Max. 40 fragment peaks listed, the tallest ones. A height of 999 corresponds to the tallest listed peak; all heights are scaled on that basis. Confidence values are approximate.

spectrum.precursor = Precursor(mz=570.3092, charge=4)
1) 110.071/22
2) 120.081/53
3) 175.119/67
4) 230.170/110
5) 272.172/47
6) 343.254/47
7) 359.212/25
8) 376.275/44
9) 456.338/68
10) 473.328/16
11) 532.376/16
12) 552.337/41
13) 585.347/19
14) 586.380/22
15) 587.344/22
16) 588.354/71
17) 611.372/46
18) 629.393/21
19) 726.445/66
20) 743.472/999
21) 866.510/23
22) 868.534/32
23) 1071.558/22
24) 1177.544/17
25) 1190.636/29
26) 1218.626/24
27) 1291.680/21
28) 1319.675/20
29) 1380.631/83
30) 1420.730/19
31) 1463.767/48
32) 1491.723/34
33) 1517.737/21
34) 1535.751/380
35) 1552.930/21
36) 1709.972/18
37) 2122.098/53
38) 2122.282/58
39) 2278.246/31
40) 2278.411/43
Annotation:
175.119,y1+ +R
532.376,y2+ +K[+229.1629]
743.472,y4+ +PN
359.212,b1+ +[+229.1629]-E
1071.558,b6+
1218.626,b7+ +F
1319.675,b8+ +T
1420.730,b9+ +T
1535.751,b10+ +D
629.393,y3-NH3+
726.445,y4-NH3+
1190.636,y8-NH3+
611.372,b3-NH3+
1517.737,b10-H2O+
1291.680,a8+
120.081,F immonium
230.170,tag ion
What it could be: {"[+229.1629]-ELRPWC[+57.0215]FTTDPNK[+229.1629]R": "99%"}
Chemical formula: C96[13C]8H162N26[15N]2O27S | Share of listed intensity explained: 69% | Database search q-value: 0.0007

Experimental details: The sample analysed here came from Homo sapiens. The sample: material: esophageal biopsy; multiplexed: Barrett's esophagus, paired adjacent normal and non-Barrett's control biopsies. Protease: trypsin. MS/MS acquired on Q Exactive HF-X. These are deconvoluted peaks, so an ion of higher charge, the precursor included, can appear at its 1+ m/z.